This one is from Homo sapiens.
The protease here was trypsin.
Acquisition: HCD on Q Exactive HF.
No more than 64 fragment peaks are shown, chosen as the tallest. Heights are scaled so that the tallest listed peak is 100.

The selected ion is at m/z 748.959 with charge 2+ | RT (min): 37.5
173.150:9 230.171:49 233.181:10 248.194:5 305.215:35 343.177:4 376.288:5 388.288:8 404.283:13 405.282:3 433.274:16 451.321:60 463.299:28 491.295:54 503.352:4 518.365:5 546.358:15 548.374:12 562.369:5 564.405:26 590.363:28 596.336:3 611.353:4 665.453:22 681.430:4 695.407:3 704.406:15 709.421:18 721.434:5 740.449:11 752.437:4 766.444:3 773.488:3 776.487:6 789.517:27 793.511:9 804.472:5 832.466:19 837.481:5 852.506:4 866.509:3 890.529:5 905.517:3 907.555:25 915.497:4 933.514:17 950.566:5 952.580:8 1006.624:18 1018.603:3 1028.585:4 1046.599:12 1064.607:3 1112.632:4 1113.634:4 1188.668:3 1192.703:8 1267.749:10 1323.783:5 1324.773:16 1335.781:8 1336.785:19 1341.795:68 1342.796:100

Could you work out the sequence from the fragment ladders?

The neutral mass calculated from the precursor m/z 748.959 and charge 2+ is 1495.903 Da.

For the y series, read from the C-terminus and start from water plus a proton (19.018):
y1 451.321: +432.303 = K(+304.21)
y2 564.405: +113.084 = L/I
y3 665.453: +101.048 = T
y4 793.511: +128.058 = Q
y5 907.555: +114.044 = N
y6 1006.624: +99.069 = V
MH+ - last y ion: 490.29 = W with the terminal +304.21

We read the b series from the N-terminus, starting from a proton (1.007):
b1 491.295: +490.288 = W with the terminal +304.21
b2 590.363: +99.068 = V
b3 704.406: +114.043 = N
b4 832.466: +128.060 = Q
b5 933.514: +101.048 = T
b6 1046.599: +113.085 = L/I
Gap from the last b ion to MH+ - H2O: 432.30 = K(+304.21)

Result: [TMTpro]-WVNQTLK[TMTpro], 1495.901 Da (calculated). The steps do not tell L from I, so the letters chosen there are not shown by the ladders.

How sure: confident
Peak labels: 305.215 intact tag; 451.321 y1; 463.299 a1; 491.295 b1; 562.369 a2; 564.405 y2; 590.363 b2; 665.453 y3; 704.406 b3; 740.449 prec-NH3^2; 776.487 y4-NH3; 793.511 y4; 804.472 a4; 832.466 b4; 890.529 y5-NH3; 905.517 a5; 907.555 y5; 915.497 b5-H2O; 933.514 b5; 1006.624 y6; 1018.603 a6; 1028.585 b6-H2O; 1046.599 b6